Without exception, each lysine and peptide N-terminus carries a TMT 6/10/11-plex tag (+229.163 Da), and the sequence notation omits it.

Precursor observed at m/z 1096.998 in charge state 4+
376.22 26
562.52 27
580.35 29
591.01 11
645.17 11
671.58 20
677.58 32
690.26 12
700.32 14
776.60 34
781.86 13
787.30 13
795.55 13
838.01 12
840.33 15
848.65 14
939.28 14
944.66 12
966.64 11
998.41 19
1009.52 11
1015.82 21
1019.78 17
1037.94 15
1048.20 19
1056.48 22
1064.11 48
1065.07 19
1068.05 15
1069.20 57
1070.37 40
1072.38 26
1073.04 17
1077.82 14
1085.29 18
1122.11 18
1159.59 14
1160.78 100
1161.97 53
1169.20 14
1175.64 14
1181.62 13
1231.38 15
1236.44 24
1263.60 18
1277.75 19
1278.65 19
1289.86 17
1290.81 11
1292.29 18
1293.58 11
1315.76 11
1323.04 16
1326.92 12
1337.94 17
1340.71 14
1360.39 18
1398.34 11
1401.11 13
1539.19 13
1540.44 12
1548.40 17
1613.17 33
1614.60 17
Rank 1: ASITENGGAEEES[Phospho]VAKEN[Deamidated]GAADS[Phospho]SATEPTDAVDGEK 65%; else ASITEN[Deamidated]GGAEEES[Phospho]VAKENGAADS[Phospho]SATEPTDAVDGEK 5%
Precursor neutral mass: 4383.963 Da
Ions assigned for the leading candidate:
- 562.52: y3 +GEK
- 677.58: y4 +D
- 776.60: y5 +V
- 1160.78: y9
- 1289.86: y10 +E
- 1015.82: y18²⁺
- 1159.59: b10
- 944.66: y7-H2O
- 966.64: y18-H3PO4²⁺
- 1064.11: y19-H2O²⁺
- 1072.38: b17-H3PO4²⁺
- 1326.92: b22-H2O²⁺
- 1613.17: b28-H3PO4²⁺ or b27²⁺
- 1161.97: y9+i
- 1290.81: y10+i

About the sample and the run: Sample species: Drosophila melanogaster. 500-600 oocytes or eggs homogenized, alkylated, acetone-precipitated, trypsin digested, TMT10plex labelled, pooled; high-pH reversed-phase fractionation or TiO2 phosphopeptide enrichment; nanoLC C18 on Orbitrap Fusion, HCD MS2 (global) or MSA SPS-MS3 / neutral-loss-triggered MS3 (phospho). Sample details: material: mature oocytes and activated unfertilized eggs (mixed in TMT set); extract: global proteome (high-pH reversed-phase fractions combined); mixed conditions: control and calcineurin-perturbed germline, oocyte and activated egg. For digestion, trypsin was used. Data acquired on Orbitrap Fusion. Fragments were measured at unit resolution, so match them within 0.5 m/z.